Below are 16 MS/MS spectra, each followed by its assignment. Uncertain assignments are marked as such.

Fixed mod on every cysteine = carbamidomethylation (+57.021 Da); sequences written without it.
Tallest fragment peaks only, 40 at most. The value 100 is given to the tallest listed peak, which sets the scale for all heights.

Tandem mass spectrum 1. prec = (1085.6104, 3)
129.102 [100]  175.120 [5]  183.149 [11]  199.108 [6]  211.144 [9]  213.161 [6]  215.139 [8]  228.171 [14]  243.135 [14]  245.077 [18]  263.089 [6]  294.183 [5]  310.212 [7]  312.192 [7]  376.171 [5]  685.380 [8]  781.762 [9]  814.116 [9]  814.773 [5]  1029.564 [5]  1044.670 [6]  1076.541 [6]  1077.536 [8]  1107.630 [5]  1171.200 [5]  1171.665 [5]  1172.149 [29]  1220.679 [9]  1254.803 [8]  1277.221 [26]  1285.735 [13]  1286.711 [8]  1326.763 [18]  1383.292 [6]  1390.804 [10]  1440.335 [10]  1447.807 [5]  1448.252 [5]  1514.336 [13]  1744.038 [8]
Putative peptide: VKPTLIAVRPPVPLPAPSHPASTNEPIVLED (weak, 60%)
Ion assignments:
mz,ion
1277.221,b25-NH3^2
245.077,y2-H2O
228.171,b2
1514.336,y29^2
1285.735,b25^2
1440.335,b28^2
1390.804,b27^2
211.144,b2-NH3
1254.803,b12-NH3
685.380,y6
310.212,int(VPL)
312.192,int(PTL)
263.089,y2
376.171,y3
294.183,int(PPV)

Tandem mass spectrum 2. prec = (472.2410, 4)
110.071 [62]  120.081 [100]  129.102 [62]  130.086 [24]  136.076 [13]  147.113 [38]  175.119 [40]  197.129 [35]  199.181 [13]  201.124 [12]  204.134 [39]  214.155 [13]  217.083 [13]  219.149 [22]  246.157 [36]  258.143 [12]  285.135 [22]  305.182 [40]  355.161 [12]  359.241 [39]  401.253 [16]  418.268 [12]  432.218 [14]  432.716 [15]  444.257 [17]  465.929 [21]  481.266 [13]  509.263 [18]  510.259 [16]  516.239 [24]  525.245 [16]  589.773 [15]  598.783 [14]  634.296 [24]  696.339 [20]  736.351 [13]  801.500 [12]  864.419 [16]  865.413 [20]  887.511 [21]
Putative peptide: GM(ox)LHQDHITFAM(ox)LLAR (strong, 90%)
Ion assignments:
mz,ion
120.081,Imm-F
110.071,Imm-H
175.119,y1
359.241,y3
246.157,y2
516.239,b9-H2O^2
634.296,b11^2
525.245,b9^2
589.773,b10-H2O^2
598.783,b10^2

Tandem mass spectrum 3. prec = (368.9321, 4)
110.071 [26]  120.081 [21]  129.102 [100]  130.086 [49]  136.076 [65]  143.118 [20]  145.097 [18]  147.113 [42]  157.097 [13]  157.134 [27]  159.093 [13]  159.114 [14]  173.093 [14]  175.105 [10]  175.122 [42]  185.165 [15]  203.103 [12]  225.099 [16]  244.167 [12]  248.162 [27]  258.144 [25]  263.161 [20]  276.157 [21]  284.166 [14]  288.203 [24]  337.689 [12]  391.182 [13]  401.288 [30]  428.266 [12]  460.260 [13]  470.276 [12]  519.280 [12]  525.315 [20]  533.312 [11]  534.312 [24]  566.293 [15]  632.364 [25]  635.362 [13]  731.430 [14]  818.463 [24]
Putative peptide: KAEPEPMREEEK (very weak, 20%); alternatively LKM(ox)PDM(ox)HVNMPK (very weak, 20%); alternatively LKMPDM(ox)HVNM(ox)PK (very weak, 20%); alternatively LKM(ox)PDMHVNM(ox)PK (very weak, 5%)
Ion assignments, assuming the first:
mz,ion
129.102,y1-H2O
130.086,y1-NH3
147.113,y1
258.144,y2-H2O
276.157,y2
203.103,y3^2

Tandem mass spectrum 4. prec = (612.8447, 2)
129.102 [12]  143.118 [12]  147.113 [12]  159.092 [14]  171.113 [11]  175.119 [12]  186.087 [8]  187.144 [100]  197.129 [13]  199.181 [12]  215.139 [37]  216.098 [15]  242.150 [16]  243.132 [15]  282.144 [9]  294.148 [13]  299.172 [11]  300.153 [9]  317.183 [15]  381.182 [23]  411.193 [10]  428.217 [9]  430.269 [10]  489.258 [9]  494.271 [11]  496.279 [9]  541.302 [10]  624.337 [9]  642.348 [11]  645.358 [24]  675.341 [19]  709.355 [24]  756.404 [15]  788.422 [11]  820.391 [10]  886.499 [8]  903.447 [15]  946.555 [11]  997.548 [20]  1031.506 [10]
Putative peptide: TIAFLLPM(ox)FR (weak, 60%)
Ion assignments:
mz,ion
187.144,a2
215.139,b2
197.129,b2-H2O
175.119,y1
946.555,y8-CH4SO

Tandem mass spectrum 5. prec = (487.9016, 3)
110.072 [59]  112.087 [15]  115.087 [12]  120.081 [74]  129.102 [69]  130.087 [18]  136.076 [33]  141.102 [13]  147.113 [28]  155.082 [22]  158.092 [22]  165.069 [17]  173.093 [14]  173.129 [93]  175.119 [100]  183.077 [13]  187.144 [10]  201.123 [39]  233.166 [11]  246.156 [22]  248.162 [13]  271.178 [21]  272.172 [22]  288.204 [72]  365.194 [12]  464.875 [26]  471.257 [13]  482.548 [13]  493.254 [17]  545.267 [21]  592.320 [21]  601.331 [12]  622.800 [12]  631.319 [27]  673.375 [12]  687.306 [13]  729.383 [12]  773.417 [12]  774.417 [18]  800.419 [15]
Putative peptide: M(ox)QGSLEAHVNGFR (strong, 90%)
Ion assignments:
mz,ion
175.119,y1
120.081,Imm-F
110.072,Imm-H
158.092,y1-NH3
592.320,y5
493.254,y4
112.087,Imm-R-NH3
800.419,y7
365.194,y6^2
729.383,y6

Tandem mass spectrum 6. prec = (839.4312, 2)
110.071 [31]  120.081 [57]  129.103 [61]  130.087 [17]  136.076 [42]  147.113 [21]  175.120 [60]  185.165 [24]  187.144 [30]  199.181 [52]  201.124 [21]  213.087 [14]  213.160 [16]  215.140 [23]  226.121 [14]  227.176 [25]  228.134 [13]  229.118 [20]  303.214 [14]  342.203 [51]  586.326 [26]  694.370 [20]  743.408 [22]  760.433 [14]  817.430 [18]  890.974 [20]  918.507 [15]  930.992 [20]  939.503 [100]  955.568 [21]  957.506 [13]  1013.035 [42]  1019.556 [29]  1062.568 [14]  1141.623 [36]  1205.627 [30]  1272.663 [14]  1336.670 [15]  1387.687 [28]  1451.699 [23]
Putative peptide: LLDMGETDLM(ox)LAALR (strong, 90%)
Ion assignments:
mz,ion
175.120,y1
199.181,a2
342.203,b3
1141.623,y11-CH4SO
1205.627,y11
1019.556,y9
1387.687,y13-CH4SO
227.176,b2
1451.699,y13
1336.670,y12
918.507,y8
1272.663,y12-CH4SO

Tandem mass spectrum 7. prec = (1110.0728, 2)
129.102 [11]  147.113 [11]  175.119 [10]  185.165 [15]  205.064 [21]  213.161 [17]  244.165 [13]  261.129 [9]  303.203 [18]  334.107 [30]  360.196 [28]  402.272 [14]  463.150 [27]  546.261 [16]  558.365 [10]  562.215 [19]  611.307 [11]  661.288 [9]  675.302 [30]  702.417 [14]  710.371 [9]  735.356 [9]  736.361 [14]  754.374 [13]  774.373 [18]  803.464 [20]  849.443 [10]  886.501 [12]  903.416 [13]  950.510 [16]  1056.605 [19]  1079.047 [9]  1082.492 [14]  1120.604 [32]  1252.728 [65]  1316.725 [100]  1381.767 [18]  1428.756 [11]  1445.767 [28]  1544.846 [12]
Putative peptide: VIM(ox)GEEVEPVGLM(ox)TGSGVVGVK (very strong, 99%)
Ion assignments:
mz,ion
1316.725,y14
1252.728,y14-CH4SO
1120.604,y12
675.302,b6
334.107,int(M(ox)GE)
360.196,b3
1445.767,y15
463.150,int(M(ox)GEE)
205.064,int(M(ox)G)
803.464,y9
1056.605,y12-CH4SO
303.203,y3
774.373,b7
1381.767,y15-CH4SO
213.161,b2
950.510,y10
546.261,b5
185.165,a2
402.272,y4
702.417,y8
903.416,b8
1544.846,y16
886.501,y10-CH4SO
147.113,y1
611.307,b6-CH4SO
1428.756,y15-NH3
129.102,y1-H2O
558.365,y6
710.371,b7-CH4SO
261.129,int(IM(ox))

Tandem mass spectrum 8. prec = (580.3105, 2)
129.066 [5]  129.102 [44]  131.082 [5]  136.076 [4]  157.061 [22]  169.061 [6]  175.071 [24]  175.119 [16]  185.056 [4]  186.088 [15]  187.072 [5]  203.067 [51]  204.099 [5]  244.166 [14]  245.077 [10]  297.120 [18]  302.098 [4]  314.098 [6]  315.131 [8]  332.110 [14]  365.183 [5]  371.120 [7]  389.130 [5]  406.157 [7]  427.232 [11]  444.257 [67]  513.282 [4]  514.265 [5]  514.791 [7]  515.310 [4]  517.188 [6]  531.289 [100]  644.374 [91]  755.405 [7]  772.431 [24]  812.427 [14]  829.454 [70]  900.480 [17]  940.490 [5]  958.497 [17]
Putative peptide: MKGNVDISAPK (strong, 90%)
Ion assignments:
mz,ion
129.102,y1-H2O
900.480,y9
244.166,y2
514.791,y10^2
515.310,y5

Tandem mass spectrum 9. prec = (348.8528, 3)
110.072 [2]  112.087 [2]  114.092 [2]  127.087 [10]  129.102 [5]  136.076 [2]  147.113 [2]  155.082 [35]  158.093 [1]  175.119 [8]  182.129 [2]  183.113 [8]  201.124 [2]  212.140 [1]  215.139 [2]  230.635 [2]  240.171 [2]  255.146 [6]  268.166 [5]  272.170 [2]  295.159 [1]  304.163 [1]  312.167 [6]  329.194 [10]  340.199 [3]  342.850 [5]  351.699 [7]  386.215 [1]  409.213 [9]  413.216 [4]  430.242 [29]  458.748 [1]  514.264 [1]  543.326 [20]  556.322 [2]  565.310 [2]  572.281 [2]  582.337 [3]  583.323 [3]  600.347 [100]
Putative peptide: QVDLERER (strong, 90%)
Ion assignments:
mz,ion
409.213,y6^2
175.119,y1
351.699,y5^2
342.850,prec-H2O^3
572.281,y4-NH3
112.087,Imm-R-NH3
230.635,y3^2
158.093,y1-NH3
295.159,y4^2
304.163,y2
458.748,y7^2

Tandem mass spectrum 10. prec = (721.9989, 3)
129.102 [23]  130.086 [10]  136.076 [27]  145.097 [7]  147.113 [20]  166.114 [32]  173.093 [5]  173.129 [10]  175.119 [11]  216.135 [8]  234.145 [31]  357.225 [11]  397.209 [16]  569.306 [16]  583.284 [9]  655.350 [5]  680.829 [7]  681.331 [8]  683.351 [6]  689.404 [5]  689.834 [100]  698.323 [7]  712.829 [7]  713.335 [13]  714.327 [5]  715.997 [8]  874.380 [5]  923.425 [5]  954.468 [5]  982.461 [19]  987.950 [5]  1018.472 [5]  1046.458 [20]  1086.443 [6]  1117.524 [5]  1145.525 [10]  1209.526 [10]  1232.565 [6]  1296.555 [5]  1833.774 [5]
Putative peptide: ATEDTEQGREGEATATADRR (weak, 60%)
Ion assignments:
mz,ion
166.114,y2^2
175.119,y1
715.997,prec-H2O^3
698.323,y19^3
145.097,a2
173.093,b2
987.950,y18-NH3^2
923.425,y17-NH3^2
1833.774,b18

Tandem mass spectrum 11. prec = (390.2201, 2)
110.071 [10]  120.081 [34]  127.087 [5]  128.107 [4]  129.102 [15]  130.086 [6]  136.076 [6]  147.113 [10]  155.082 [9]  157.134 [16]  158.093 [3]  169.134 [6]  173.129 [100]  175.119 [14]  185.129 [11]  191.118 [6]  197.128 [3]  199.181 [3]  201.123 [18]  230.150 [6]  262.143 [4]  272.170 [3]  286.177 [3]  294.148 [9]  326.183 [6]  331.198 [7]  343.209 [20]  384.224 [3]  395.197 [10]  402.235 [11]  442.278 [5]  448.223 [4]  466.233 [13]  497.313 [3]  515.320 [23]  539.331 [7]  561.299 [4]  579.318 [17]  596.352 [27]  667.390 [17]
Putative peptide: SLLATM(ox)K (very strong, 99%)
Ion assignments:
mz,ion
173.129,a2
515.320,y5-CH4SO
201.123,b2
579.318,y5
157.134,int(LA-CO)
129.102,y1-H2O
466.233,y4
402.235,y4-CH4SO
185.129,int(LA)
147.113,y1
395.197,y3
294.148,y2
331.198,y3-CH4SO
230.150,y2-CH4SO
130.086,y1-NH3
448.223,y4-H2O
286.177,int(LAT)

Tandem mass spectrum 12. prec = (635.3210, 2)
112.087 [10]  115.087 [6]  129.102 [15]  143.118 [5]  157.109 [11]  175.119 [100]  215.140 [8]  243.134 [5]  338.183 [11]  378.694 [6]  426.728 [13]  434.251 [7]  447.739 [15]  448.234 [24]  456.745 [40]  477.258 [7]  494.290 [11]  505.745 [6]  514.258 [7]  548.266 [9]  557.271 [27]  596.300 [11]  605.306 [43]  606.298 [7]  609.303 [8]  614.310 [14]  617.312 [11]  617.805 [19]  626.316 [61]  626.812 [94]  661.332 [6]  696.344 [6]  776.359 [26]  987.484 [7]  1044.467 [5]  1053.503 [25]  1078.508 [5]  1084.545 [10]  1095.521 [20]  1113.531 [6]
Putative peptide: LEDFRDYRR (very strong, 98%)
Ion assignments:
mz,ion
175.119,y1
626.812,prec-NH3^2
626.316,prec-H2O^2
456.745,y6^2
776.359,b6
448.234,y6-NH3^2
1095.521,b8
447.739,y6-H2O^2
157.109,y1-H2O
494.290,y3
112.087,Imm-R-NH3
548.266,b8^2
215.140,a2
514.258,y7^2
477.258,y3-NH3
505.745,y7-NH3^2
661.332,b5
243.134,b2

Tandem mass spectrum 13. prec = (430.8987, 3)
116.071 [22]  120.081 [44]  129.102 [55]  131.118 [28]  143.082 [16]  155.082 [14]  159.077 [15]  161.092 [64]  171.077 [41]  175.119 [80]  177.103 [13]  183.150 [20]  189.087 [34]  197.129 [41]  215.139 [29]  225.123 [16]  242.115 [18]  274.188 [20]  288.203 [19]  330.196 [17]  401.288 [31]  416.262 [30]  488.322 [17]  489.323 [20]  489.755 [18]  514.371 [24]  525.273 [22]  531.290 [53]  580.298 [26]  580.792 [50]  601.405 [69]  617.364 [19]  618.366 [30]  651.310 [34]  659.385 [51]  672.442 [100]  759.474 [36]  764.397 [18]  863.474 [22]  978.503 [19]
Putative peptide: IQADGFKDQLR (very strong, 99%)
Ion assignments:
mz,ion
175.119,y1
531.290,y4
659.385,y5
580.792,y10-NH3^2
120.081,Imm-F
416.262,y3
580.298,y10-H2O^2
525.273,y9^2
863.474,y7
978.503,y8
288.203,y2
489.755,y8^2
330.196,y5^2
225.123,b2-NH3

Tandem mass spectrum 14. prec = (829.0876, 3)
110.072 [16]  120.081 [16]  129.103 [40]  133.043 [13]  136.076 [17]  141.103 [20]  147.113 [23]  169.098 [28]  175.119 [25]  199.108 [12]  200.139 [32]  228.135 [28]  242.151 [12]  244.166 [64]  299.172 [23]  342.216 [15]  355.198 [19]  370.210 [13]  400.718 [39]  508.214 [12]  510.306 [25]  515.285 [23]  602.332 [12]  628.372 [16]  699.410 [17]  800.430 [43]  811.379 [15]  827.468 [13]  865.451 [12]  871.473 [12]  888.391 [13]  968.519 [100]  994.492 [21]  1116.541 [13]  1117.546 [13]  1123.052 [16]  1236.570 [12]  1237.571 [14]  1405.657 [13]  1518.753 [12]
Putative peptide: NLAAFPASHDPDPAIPAPTATPSAR (strong, 90%)
Ion assignments:
mz,ion
968.519,y10
800.430,y8
400.718,y8^2
200.139,a2
228.135,b2
169.098,int(PA)
175.119,y1
299.172,b3
141.103,int(PA-CO)
120.081,Imm-F
110.072,Imm-H
342.216,a4
1237.571,b12+i
370.210,b4
602.332,y6
508.214,int(PASHD)
871.473,y9
199.108,int(PT)
1236.570,b12

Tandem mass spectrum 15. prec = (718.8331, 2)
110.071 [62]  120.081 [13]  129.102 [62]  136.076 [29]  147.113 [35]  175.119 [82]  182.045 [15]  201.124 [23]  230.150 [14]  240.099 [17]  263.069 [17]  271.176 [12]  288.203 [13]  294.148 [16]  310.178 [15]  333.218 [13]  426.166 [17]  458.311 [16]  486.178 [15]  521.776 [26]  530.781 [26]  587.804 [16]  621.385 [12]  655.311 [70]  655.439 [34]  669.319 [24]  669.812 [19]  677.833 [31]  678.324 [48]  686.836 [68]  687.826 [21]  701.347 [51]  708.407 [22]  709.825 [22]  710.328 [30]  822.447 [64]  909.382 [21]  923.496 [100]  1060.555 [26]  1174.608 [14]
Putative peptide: DM(ox)NHTNSYGIIR (very strong, 99%)
Ion assignments:
mz,ion
923.496,y8
175.119,y1
686.836,prec-CH4SO^2
822.447,y7
110.071,Imm-H
710.328,prec-NH3^2
136.076,Imm-Y
530.781,y9^2
521.776,y9-H2O^2
1060.555,y9
709.825,prec-H2O^2
708.407,y6
263.069,b2
458.311,y4
587.804,y10^2
1174.608,y10
288.203,y2
271.176,y2-NH3

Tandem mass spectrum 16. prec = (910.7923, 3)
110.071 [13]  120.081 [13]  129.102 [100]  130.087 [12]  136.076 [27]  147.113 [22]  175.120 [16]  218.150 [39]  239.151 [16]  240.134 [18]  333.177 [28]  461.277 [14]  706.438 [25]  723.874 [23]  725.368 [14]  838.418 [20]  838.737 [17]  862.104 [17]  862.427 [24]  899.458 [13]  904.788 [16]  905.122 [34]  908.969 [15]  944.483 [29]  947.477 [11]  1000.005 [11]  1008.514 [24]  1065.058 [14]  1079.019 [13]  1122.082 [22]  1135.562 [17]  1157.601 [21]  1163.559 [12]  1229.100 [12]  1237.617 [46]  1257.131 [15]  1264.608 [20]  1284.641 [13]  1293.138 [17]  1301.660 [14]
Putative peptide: DLLHFSSQVAQGMAFLASKNCIHR (weak, 60%)
Ion assignments:
mz,ion
905.122,prec-NH3^3
240.134,b4^2
904.788,prec-H2O^3
175.120,y1
908.969,b17^2
120.081,Imm-F
110.071,Imm-H

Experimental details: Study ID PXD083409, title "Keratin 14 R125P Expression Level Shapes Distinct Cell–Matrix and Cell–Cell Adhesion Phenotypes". This sample is of Homo sapiens origin. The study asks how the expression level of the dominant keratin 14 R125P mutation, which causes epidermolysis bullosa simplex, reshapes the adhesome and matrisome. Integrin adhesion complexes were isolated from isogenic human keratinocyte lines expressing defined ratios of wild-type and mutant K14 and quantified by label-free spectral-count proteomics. Conditions of this sample: material: integrin adhesion complexes from keratinocytes; time: 72 h culture; extract: DTBP-crosslinked integrin adhesion complex isolation, in-gel trypsin digestion. Proteolytic enzyme: trypsin. Measured on Q Exactive HF.